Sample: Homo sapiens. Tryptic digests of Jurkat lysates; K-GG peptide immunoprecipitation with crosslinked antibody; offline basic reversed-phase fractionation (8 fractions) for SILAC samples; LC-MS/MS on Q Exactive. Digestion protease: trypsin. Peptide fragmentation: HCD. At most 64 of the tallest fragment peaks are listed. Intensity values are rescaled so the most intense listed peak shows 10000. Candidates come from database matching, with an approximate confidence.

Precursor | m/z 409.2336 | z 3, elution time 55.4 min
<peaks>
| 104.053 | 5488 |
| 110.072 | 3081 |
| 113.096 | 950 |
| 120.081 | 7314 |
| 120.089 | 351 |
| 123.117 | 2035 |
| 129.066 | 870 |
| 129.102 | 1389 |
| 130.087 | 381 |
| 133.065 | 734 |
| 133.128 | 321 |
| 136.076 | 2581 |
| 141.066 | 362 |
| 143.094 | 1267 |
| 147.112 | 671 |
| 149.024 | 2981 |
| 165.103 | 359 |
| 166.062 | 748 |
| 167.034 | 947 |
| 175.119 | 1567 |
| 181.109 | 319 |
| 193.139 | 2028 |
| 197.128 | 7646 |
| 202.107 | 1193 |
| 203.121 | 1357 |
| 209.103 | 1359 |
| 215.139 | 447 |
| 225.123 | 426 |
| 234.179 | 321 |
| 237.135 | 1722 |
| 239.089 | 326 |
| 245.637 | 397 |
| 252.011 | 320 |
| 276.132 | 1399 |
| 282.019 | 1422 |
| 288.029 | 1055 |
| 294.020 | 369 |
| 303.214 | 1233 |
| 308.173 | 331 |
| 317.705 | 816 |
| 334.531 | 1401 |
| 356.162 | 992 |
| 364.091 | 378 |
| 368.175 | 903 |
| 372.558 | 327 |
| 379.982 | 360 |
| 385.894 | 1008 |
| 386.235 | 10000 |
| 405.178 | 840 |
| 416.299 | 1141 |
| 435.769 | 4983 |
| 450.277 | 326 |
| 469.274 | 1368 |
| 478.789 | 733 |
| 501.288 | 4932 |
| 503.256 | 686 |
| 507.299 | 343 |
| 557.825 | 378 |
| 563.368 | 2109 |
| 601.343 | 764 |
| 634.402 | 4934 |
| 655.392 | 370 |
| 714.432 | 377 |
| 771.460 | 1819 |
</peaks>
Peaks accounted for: 104.053 (immonium M) | 110.072 (immonium H) | 120.081 (immonium F) | 175.119 (y(1)) | 181.109 (internal HA-CO) | 197.128 (a(2)) | 209.103 (internal HA) | 225.123 (b(2)) | 237.135 (internal VH) | 303.214 (y(2)) | 308.173 (internal VHA) | 317.705 (y(5) 2+) | 334.531 (y(8) 3+) | 356.162 (b(3)) | 368.175 (internal MVH) | 386.235 (y(6) 2+) | 416.299 (y(3)) | 435.769 (y(7) 2+) | 501.288 (y(8) 2+) | 557.825 (y(9) 2+) | 563.368 (y(4)) | 634.402 (y(5)) | 771.460 (y(6))
Peptide call: (pyro)-QLMVHAFIKR, almost certain
Mods: cyclisation to pyroglutamate on the N-terminus | Formula: C57H92N16O12S | Theoretical neutral mass: 1224.6801 Da | Precursor mass error: -0.9 ppm | Intensity explained: 65% | Bond coverage: 9 of 9 | Organism: Homo sapiens | Measured neutral mass: 1224.679 Da